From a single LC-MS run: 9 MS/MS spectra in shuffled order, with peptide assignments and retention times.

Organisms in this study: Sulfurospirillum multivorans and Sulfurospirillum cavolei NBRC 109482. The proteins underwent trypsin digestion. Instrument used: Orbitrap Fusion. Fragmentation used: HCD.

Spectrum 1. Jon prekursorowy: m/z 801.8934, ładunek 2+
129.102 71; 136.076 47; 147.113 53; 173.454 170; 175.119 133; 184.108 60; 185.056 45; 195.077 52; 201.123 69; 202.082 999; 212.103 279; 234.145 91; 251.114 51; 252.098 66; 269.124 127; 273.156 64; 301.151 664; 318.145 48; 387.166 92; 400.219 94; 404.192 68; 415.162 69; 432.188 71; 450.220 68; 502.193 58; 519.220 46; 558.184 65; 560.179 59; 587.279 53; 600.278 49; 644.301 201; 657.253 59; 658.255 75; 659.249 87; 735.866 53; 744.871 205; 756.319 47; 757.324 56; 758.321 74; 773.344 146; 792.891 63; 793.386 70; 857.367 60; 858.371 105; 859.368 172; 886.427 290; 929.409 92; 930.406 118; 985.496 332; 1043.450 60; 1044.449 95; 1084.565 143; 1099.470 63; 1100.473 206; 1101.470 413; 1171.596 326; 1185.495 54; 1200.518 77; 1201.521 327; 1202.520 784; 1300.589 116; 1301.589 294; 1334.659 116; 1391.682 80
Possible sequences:
- NPGYSVVLEGHTDSK, probability 0.99
Ion assignments:
129.102 71 [y1-H2O]; 136.076 47 [Y immonium]; 147.113 53 [y1]; 173.454 170 [none]; 175.119 133 [none]; 184.108 60 [a2]; 185.056 45 [none]; 195.077 52 [b2-NH3]; 201.123 69 [none]; 202.082 999 [none]; 212.103 279 [b2]; 234.145 91 [y2]; 251.114 51 [b3-H2O]; 252.098 66 [b3-NH3]; 269.124 127 [b3]; 273.156 64 [none]; 301.151 664 [none]; 318.145 48 [internal PGY]; 387.166 92 [none]; 400.219 94 [none]; 404.192 68 [a4]; 415.162 69 [b4-NH3]; 432.188 71 [b4]; 450.220 68 [y4]; 502.193 58 [b5-NH3]; 519.220 46 [b5]; 558.184 65 [none]; 560.179 59 [none]; 587.279 53 [y5]; 600.278 49 [b6-H2O]; 644.301 201 [y6]; 657.253 59 [none]; 658.255 75 [none]; 659.249 87 [none]; 735.866 53 [y14-H2O(2+)]; 744.871 205 [y14(2+)]; 756.319 47 [y7-NH3]; 757.324 56 [none]; 758.321 74 [none]; 773.344 146 [y7]; 792.891 63 [p-H2O(2+)]; 793.386 70 [p-NH3(2+)]; 857.367 60 [none]; 858.371 105 [none]; 859.368 172 [none]; 886.427 290 [y8]; 929.409 92 [none]; 930.406 118 [none]; 985.496 332 [y9]; 1043.450 60 [none]; 1044.449 95 [none]; 1084.565 143 [y10]; 1099.470 63 [none]; 1100.473 206 [none]; 1101.470 413 [none]; 1171.596 326 [y11]; 1185.495 54 [none]; 1200.518 77 [none]; 1201.521 327 [none]; 1202.520 784 [none]; 1300.589 116 [none]; 1301.589 294 [none]; 1334.659 116 [y12]; 1391.682 80 [y13]
Elution time: 36.9 minutes

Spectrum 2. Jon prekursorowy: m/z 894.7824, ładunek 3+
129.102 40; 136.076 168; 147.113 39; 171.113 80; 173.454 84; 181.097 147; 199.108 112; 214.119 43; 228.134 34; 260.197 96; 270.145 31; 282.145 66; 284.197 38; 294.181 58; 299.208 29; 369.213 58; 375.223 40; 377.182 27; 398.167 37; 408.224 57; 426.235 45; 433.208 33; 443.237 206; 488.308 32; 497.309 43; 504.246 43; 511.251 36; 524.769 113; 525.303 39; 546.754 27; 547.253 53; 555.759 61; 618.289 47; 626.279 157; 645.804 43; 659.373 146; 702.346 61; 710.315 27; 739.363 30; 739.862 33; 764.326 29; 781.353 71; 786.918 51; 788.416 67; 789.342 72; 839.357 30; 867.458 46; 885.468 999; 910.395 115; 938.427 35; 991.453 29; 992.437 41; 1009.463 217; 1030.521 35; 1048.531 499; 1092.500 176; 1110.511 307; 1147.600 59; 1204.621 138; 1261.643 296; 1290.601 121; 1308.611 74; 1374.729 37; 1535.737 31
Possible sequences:
- APTAYNYEVTPTIGGVYPEGNLDLK, probability 0.98
Ion assignments:
129.102 40 [y1-H2O]; 136.076 168 [Y immonium]; 147.113 39 [y1]; 171.113 80 [internal IG]; 173.454 84 [none]; 181.097 147 [internal PT-H2O]; 199.108 112 [internal PT]; 214.119 43 [internal GGV]; 228.134 34 [internal NL]; 260.197 96 [y2]; 270.145 31 [b3]; 282.145 66 [none]; 284.197 38 [none]; 294.181 58 [none]; 299.208 29 [none]; 369.213 58 [internal PTIG]; 375.223 40 [y3]; 377.182 27 [internal GGVY]; 398.167 37 [internal PEGN]; 408.224 57 [none]; 426.235 45 [internal PTIGG]; 433.208 33 [internal PTAY]; 443.237 206 [y8(2+)]; 488.308 32 [y4]; 497.309 43 [none]; 504.246 43 [b5]; 511.251 36 [internal PEGNL]; 524.769 113 [y9(2+)]; 525.303 39 [internal PTIGGV]; 546.754 27 [none]; 547.253 53 [internal PTAYN]; 555.759 61 [none]; 618.289 47 [b6]; 626.279 157 [internal PEGNLD]; 645.804 43 [none]; 659.373 146 [y6]; 702.346 61 [none]; 710.315 27 [internal PTAYNY]; 739.363 30 [none]; 739.862 33 [none]; 764.326 29 [b7-NH3]; 781.353 71 [b7]; 786.918 51 [y15(2+)]; 788.416 67 [y7]; 789.342 72 [none]; 839.357 30 [none]; 867.458 46 [y8-H2O]; 885.468 999 [y8]; 910.395 115 [b8]; 938.427 35 [none]; 991.453 29 [b9-H2O]; 992.437 41 [b9-NH3]; 1009.463 217 [b9]; 1030.521 35 [y9-H2O]; 1048.531 499 [y9]; 1092.500 176 [b10-H2O]; 1110.511 307 [b10]; 1147.600 59 [y10]; 1204.621 138 [y11]; 1261.643 296 [y12]; 1290.601 121 [b12-H2O]; 1308.611 74 [b12]; 1374.729 37 [y13]; 1535.737 31 [b15]
Elution time: 68.7 minutes

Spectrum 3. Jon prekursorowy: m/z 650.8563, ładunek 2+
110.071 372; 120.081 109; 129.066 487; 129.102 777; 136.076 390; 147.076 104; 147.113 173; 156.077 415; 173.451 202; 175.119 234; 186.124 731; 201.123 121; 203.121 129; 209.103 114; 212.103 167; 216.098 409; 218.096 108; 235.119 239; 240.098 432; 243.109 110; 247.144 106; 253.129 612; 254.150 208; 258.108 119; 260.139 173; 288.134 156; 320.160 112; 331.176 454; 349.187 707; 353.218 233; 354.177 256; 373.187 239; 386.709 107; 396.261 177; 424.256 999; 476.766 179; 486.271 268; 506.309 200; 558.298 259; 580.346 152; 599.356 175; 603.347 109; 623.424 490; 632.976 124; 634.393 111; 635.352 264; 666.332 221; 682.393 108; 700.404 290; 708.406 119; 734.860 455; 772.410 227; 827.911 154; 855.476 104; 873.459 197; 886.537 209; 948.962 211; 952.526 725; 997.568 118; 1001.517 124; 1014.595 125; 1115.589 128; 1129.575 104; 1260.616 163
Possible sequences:
- GKYPFQLITPH, probability 0.99
Ion assignments:
110.071 372 [H immonium]; 120.081 109 [F immonium]; 129.066 487 [none]; 129.102 777 [none]; 136.076 390 [Y immonium]; 147.076 104 [none]; 147.113 173 [none]; 156.077 415 [y1]; 173.451 202 [none]; 175.119 234 [none]; 186.124 731 [b2]; 201.123 121 [none]; 203.121 129 [none]; 209.103 114 [none]; 212.103 167 [none]; 216.098 409 [none]; 218.096 108 [none]; 235.119 239 [y2-H2O]; 240.098 432 [none]; 243.109 110 [none]; 247.144 106 [none]; 253.129 612 [y2]; 254.150 208 [none]; 258.108 119 [none]; 260.139 173 [none]; 288.134 156 [none]; 320.160 112 [none]; 331.176 454 [b3-H2O]; 349.187 707 [b3]; 353.218 233 [none]; 354.177 256 [y3]; 373.187 239 [internal PFQ]; 386.709 107 [none]; 396.261 177 [none]; 424.256 999 [none]; 476.766 179 [y8(2+)]; 486.271 268 [internal PFQL]; 506.309 200 [none]; 558.298 259 [y9(2+)]; 580.346 152 [y5]; 599.356 175 [internal PFQLI]; 603.347 109 [none]; 623.424 490 [none]; 632.976 124 [none]; 634.393 111 [none]; 635.352 264 [none]; 666.332 221 [none]; 682.393 108 [none]; 700.404 290 [internal PFQLIT]; 708.406 119 [y6]; 734.860 455 [none]; 772.410 227 [none]; 827.911 154 [none]; 855.476 104 [y7]; 873.459 197 [none]; 886.537 209 [none]; 948.962 211 [none]; 952.526 725 [y8]; 997.568 118 [none]; 1001.517 124 [none]; 1014.595 125 [none]; 1115.589 128 [y9]; 1129.575 104 [none]; 1260.616 163 [none]
Elution time: 51.8 minutes

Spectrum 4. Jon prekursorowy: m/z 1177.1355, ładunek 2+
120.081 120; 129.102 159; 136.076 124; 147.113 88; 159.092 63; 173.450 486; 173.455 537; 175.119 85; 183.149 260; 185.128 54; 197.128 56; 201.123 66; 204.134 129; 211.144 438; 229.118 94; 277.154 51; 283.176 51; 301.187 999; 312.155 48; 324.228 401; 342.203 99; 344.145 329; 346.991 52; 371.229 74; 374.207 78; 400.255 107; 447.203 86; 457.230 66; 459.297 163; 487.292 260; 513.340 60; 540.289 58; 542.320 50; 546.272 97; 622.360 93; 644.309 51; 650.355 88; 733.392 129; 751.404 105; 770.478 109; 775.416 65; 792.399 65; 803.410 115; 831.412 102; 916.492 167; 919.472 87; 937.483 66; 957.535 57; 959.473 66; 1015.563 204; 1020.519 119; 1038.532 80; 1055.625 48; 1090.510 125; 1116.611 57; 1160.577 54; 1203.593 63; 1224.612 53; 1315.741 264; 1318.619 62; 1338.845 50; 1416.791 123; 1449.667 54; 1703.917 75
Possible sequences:
- PILYYTWTPYWVSGILVPGK, probability 0.99
Ion assignments:
120.081 120 [none]; 129.102 159 [y1-H2O]; 136.076 124 [Y immonium]; 147.113 88 [y1]; 159.092 63 [W immonium]; 173.450 486 [none]; 173.455 537 [none]; 175.119 85 [none]; 183.149 260 [a2]; 185.128 54 [none]; 197.128 56 [internal VP]; 201.123 66 [none]; 204.134 129 [y2]; 211.144 438 [b2]; 229.118 94 [none]; 277.154 51 [internal LY]; 283.176 51 [y3-H2O]; 301.187 999 [y3]; 312.155 48 [none]; 324.228 401 [b3]; 342.203 99 [none]; 344.145 329 [none]; 346.991 52 [none]; 371.229 74 [internal SGIL]; 374.207 78 [none]; 400.255 107 [y4]; 447.203 86 [internal PYW]; 457.230 66 [none]; 459.297 163 [a4]; 487.292 260 [b4]; 513.340 60 [y5]; 540.289 58 [none]; 542.320 50 [none]; 546.272 97 [internal PYWV]; 622.360 93 [a5]; 644.309 51 [none]; 650.355 88 [b5]; 733.392 129 [b6-H2O]; 751.404 105 [b6]; 770.478 109 [y8]; 775.416 65 [none]; 792.399 65 [none]; 803.410 115 [none]; 831.412 102 [none]; 916.492 167 [none]; 919.472 87 [b7-H2O]; 937.483 66 [b7]; 957.535 57 [none]; 959.473 66 [none]; 1015.563 204 [none]; 1020.519 119 [b8-H2O]; 1038.532 80 [b8]; 1055.625 48 [y10]; 1090.510 125 [none]; 1116.611 57 [none]; 1160.577 54 [none]; 1203.593 63 [none]; 1224.612 53 [none]; 1315.741 264 [y12]; 1318.619 62 [none]; 1338.845 50 [none]; 1416.791 123 [y13]; 1449.667 54 [none]; 1703.917 75 [y15]
Elution time: 100.0 minutes

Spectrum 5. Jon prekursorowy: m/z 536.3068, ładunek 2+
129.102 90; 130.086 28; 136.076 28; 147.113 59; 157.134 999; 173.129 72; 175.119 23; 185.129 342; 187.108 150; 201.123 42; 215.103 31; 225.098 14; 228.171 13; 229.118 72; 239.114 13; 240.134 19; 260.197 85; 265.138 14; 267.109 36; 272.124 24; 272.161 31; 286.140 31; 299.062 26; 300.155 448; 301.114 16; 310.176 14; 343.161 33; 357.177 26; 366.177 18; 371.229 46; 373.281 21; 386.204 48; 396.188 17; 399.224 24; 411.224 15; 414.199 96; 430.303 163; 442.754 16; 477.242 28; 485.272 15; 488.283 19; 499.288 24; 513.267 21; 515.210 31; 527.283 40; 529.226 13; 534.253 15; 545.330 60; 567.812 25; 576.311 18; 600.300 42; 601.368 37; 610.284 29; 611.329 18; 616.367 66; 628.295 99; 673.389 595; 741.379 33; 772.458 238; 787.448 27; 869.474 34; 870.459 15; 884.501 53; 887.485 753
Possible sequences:
- AIDVGAN[+0.9840]GLIK, probability 0.99
Ion assignments:
129.102 90 [y1-H2O]; 130.086 28 [y1-NH3]; 136.076 28 [none]; 147.113 59 [y1]; 157.134 999 [a2]; 173.129 72 [none]; 175.119 23 [none]; 185.129 342 [b2]; 187.108 150 [internal DV-CO]; 201.123 42 [internal ID-CO]; 215.103 31 [internal DV]; 225.098 14 [none]; 228.171 13 [none]; 229.118 72 [internal ID]; 239.114 13 [none]; 240.134 19 [none]; 260.197 85 [y2]; 265.138 14 [none]; 267.109 36 [none]; 272.124 24 [internal DVG]; 272.161 31 [a3]; 286.140 31 [internal N[+0.9840]GL]; 299.062 26 [none]; 300.155 448 [b3]; 301.114 16 [internal GAN[+0.9840]G]; 310.176 14 [none]; 343.161 33 [internal DVGA]; 357.177 26 [internal AN[+0.9840]GL]; 366.177 18 [none]; 371.229 46 [a4]; 373.281 21 [y3]; 386.204 48 [none]; 396.188 17 [none]; 399.224 24 [b4]; 411.224 15 [none]; 414.199 96 [none]; 430.303 163 [y4]; 442.754 16 [none]; 477.242 28 [none]; 485.272 15 [none]; 488.283 19 [none]; 499.288 24 [a6]; 513.267 21 [none]; 515.210 31 [none]; 527.283 40 [b6]; 529.226 13 [none]; 534.253 15 [none]; 545.330 60 [y5]; 567.812 25 [none]; 576.311 18 [none]; 600.300 42 [none]; 601.368 37 [none]; 610.284 29 [none]; 611.329 18 [none]; 616.367 66 [y6]; 628.295 99 [none]; 673.389 595 [y7]; 741.379 33 [none]; 772.458 238 [y8]; 787.448 27 [none]; 869.474 34 [y9-H2O]; 870.459 15 [y9-NH3]; 884.501 53 [none]; 887.485 753 [y9]
Elution time: 46.7 minutes

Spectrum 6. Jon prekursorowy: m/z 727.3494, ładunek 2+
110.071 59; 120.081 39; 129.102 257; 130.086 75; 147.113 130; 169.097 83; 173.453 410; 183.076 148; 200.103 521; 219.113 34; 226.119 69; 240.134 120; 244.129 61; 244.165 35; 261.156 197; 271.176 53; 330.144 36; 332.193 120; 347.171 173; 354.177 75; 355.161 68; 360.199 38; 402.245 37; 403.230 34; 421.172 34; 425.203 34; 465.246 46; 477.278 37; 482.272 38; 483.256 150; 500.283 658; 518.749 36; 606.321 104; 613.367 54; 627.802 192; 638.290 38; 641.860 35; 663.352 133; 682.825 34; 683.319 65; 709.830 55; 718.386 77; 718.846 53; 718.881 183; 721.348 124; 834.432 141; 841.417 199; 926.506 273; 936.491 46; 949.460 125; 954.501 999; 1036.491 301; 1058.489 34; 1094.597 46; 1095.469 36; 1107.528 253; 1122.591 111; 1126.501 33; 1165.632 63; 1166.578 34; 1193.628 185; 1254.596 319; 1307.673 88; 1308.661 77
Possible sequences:
- AQFASDLDESSRK, probability 0.99
Ion assignments:
110.071 59 [none]; 120.081 39 [F immonium]; 129.102 257 [y1-H2O]; 130.086 75 [y1-NH3]; 147.113 130 [y1]; 169.097 83 [none]; 173.453 410 [none]; 183.076 148 [b2-NH3]; 200.103 521 [b2]; 219.113 34 [none]; 226.119 69 [none]; 240.134 120 [none]; 244.129 61 [none]; 244.165 35 [none]; 261.156 197 [none]; 271.176 53 [none]; 330.144 36 [b3-NH3]; 332.193 120 [none]; 347.171 173 [b3]; 354.177 75 [none]; 355.161 68 [none]; 360.199 38 [none]; 402.245 37 [none]; 403.230 34 [none]; 421.172 34 [internal FASD]; 425.203 34 [none]; 465.246 46 [none]; 477.278 37 [y4]; 482.272 38 [none]; 483.256 150 [none]; 500.283 658 [none]; 518.749 36 [y9(2+)]; 606.321 104 [y5]; 613.367 54 [none]; 627.802 192 [y11(2+)]; 638.290 38 [none]; 641.860 35 [none]; 663.352 133 [none]; 682.825 34 [y12-H2O(2+)]; 683.319 65 [y12-NH3(2+)]; 709.830 55 [none]; 718.386 77 [none]; 718.846 53 [none]; 718.881 183 [none]; 721.348 124 [y6]; 834.432 141 [y7]; 841.417 199 [none]; 926.506 273 [none]; 936.491 46 [none]; 949.460 125 [y8]; 954.501 999 [none]; 1036.491 301 [y9]; 1058.489 34 [none]; 1094.597 46 [none]; 1095.469 36 [none]; 1107.528 253 [y10]; 1122.591 111 [none]; 1126.501 33 [none]; 1165.632 63 [none]; 1166.578 34 [none]; 1193.628 185 [none]; 1254.596 319 [y11]; 1307.673 88 [none]; 1308.661 77 [none]
Elution time: 25.1 minutes

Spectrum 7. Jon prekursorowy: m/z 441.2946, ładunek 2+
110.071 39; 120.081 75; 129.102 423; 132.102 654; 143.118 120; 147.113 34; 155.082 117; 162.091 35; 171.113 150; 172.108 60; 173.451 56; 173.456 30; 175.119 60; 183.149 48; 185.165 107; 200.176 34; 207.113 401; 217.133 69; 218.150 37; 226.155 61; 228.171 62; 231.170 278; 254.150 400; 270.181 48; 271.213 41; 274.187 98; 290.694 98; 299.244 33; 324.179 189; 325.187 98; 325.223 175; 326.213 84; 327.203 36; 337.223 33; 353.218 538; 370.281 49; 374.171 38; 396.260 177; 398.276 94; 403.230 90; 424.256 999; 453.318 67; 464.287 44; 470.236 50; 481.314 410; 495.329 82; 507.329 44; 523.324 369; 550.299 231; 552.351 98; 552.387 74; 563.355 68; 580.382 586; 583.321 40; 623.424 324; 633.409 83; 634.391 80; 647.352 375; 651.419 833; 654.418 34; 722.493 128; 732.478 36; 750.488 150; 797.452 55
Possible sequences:
- KVPGVVAVL, probability 0.99
Ion assignments:
110.071 39 [none]; 120.081 75 [none]; 129.102 423 [none]; 132.102 654 [y1]; 143.118 120 [none]; 147.113 34 [none]; 155.082 117 [none]; 162.091 35 [none]; 171.113 150 [none]; 172.108 60 [none]; 173.451 56 [none]; 173.456 30 [none]; 175.119 60 [none]; 183.149 48 [none]; 185.165 107 [none]; 200.176 34 [a2]; 207.113 401 [none]; 217.133 69 [none]; 218.150 37 [none]; 226.155 61 [none]; 228.171 62 [b2]; 231.170 278 [y2]; 254.150 400 [internal VPG]; 270.181 48 [internal VVA]; 271.213 41 [none]; 274.187 98 [none]; 290.694 98 [b6(2+)]; 299.244 33 [none]; 324.179 189 [none]; 325.187 98 [none]; 325.223 175 [b3]; 326.213 84 [b7(2+)]; 327.203 36 [internal GVVA]; 337.223 33 [none]; 353.218 538 [internal VPGV]; 370.281 49 [none]; 374.171 38 [none]; 396.260 177 [none]; 398.276 94 [none]; 403.230 90 [none]; 424.256 999 [internal PGVVA]; 453.318 67 [a5]; 464.287 44 [b5-NH3]; 470.236 50 [none]; 481.314 410 [b5]; 495.329 82 [none]; 507.329 44 [none]; 523.324 369 [internal PGVVAV]; 550.299 231 [none]; 552.351 98 [none]; 552.387 74 [a6]; 563.355 68 [b6-NH3]; 580.382 586 [b6]; 583.321 40 [none]; 623.424 324 [a7]; 633.409 83 [b7-H2O]; 634.391 80 [b7-NH3]; 647.352 375 [none]; 651.419 833 [b7]; 654.418 34 [y7]; 722.493 128 [a8]; 732.478 36 [b8-H2O]; 750.488 150 [b8]; 797.452 55 [none]
Elution time: 49.1 minutes

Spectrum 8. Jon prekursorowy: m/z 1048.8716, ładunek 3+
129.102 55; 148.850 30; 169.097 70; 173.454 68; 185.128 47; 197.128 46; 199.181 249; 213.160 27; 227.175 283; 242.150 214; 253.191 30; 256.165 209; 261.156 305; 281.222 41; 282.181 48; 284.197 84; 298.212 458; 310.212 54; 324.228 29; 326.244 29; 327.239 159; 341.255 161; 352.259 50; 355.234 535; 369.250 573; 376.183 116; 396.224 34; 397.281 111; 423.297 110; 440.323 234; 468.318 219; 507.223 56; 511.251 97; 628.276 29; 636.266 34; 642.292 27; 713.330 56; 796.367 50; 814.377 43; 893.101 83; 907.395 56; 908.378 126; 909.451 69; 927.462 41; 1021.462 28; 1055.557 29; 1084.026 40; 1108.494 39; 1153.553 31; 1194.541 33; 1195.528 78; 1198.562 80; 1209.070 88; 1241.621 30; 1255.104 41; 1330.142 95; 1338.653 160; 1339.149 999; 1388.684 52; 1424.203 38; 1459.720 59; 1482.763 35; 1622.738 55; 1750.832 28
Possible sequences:
- LLAAVPAINDMATIKGEQISSIGSQEMN[+0.9840]NK, probability 0.95
Ion assignments:
129.102 55 [y1-H2O]; 148.850 30 [none]; 169.097 70 [internal PA]; 173.454 68 [none]; 185.128 47 [internal LA]; 197.128 46 [internal VP]; 199.181 249 [a2]; 213.160 27 [none]; 227.175 283 [b2]; 242.150 214 [internal QI]; 253.191 30 [none]; 256.165 209 [internal LAA]; 261.156 305 [y2]; 281.222 41 [none]; 282.181 48 [internal PAI]; 284.197 84 [none]; 298.212 458 [b3]; 310.212 54 [none]; 324.228 29 [none]; 326.244 29 [none]; 327.239 159 [none]; 341.255 161 [a4]; 352.259 50 [none]; 355.234 535 [internal LAAV]; 369.250 573 [b4]; 376.183 116 [y3]; 396.224 34 [internal PAIN]; 397.281 111 [none]; 423.297 110 [none]; 440.323 234 [a5]; 468.318 219 [b5]; 507.223 56 [y4]; 511.251 97 [internal PAIND]; 628.276 29 [none]; 636.266 34 [y5]; 642.292 27 [internal PAINDM]; 713.330 56 [none]; 796.367 50 [none]; 814.377 43 [none]; 893.101 83 [none]; 907.395 56 [none]; 908.378 126 [y8]; 909.451 69 [none]; 927.462 41 [none]; 1021.462 28 [y9]; 1055.557 29 [none]; 1084.026 40 [y20(2+)]; 1108.494 39 [y10]; 1153.553 31 [none]; 1194.541 33 [none]; 1195.528 78 [y11]; 1198.562 80 [y22(2+)]; 1209.070 88 [none]; 1241.621 30 [none]; 1255.104 41 [y23(2+)]; 1330.142 95 [y25-H2O(2+)]; 1338.653 160 [none]; 1339.149 999 [y25(2+)]; 1388.684 52 [y26(2+)]; 1424.203 38 [y27(2+)]; 1459.720 59 [y28(2+)]; 1482.763 35 [none]; 1622.738 55 [y15]; 1750.832 28 [y16]
Elution time: 69.1 minutes

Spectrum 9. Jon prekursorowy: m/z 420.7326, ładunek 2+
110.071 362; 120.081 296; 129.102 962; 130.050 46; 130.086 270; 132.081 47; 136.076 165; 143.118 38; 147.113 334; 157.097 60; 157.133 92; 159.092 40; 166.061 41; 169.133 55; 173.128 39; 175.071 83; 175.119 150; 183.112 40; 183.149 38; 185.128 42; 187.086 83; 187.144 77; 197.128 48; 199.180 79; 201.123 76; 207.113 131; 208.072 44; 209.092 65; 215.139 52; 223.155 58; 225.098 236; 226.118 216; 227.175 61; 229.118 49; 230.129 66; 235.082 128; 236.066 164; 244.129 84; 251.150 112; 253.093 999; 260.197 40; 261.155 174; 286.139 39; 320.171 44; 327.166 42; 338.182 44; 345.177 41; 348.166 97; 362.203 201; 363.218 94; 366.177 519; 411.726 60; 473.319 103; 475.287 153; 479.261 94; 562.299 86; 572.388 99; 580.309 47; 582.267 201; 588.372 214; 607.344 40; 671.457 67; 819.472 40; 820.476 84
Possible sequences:
- DHLLTNK, probability 0.99
Ion assignments:
110.071 362 [H immonium]; 120.081 296 [none]; 129.102 962 [y1-H2O]; 130.050 46 [none]; 130.086 270 [y1-NH3]; 132.081 47 [none]; 136.076 165 [none]; 143.118 38 [none]; 147.113 334 [y1]; 157.097 60 [none]; 157.133 92 [none]; 159.092 40 [none]; 166.061 41 [none]; 169.133 55 [none]; 173.128 39 [none]; 175.071 83 [none]; 175.119 150 [none]; 183.112 40 [none]; 183.149 38 [none]; 185.128 42 [none]; 187.086 83 [none]; 187.144 77 [internal LT-CO]; 197.128 48 [internal LT-H2O]; 199.180 79 [internal LL-CO]; 201.123 76 [none]; 207.113 131 [none]; 208.072 44 [none]; 209.092 65 [none]; 215.139 52 [internal LT]; 223.155 58 [internal HL-CO]; 225.098 236 [a2]; 226.118 216 [none]; 227.175 61 [internal LL]; 229.118 49 [none]; 230.129 66 [none]; 235.082 128 [b2-H2O]; 236.066 164 [none]; 244.129 84 [y2-NH3]; 251.150 112 [internal HL]; 253.093 999 [b2]; 260.197 40 [none]; 261.155 174 [y2]; 286.139 39 [none]; 320.171 44 [none]; 327.166 42 [none]; 338.182 44 [a3]; 345.177 41 [y3-NH3]; 348.166 97 [b3-H2O]; 362.203 201 [y3]; 363.218 94 [y6(2+)]; 366.177 519 [b3]; 411.726 60 [p-H2O(2+)]; 473.319 103 [none]; 475.287 153 [y4]; 479.261 94 [b4]; 562.299 86 [b5-H2O]; 572.388 99 [none]; 580.309 47 [b5]; 582.267 201 [none]; 588.372 214 [y5]; 607.344 40 [none]; 671.457 67 [none]; 819.472 40 [none]; 820.476 84 [none]
Elution time: 49.0 minutes